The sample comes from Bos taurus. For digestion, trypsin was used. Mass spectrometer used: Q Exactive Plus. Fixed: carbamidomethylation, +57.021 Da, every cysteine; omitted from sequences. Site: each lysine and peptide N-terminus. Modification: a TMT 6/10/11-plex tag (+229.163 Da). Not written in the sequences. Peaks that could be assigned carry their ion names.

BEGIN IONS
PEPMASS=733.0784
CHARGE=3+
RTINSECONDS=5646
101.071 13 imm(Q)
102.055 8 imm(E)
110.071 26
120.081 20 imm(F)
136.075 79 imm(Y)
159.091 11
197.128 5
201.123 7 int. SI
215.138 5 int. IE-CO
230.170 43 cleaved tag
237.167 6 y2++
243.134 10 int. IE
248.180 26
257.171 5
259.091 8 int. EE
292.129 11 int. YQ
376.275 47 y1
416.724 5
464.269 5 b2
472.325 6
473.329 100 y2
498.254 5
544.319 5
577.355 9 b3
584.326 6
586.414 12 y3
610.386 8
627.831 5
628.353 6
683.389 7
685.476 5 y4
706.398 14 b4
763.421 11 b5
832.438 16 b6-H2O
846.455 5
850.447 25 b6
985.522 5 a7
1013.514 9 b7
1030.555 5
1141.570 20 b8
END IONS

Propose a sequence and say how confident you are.
#1 FSIEGSYQLEEVLPK (high)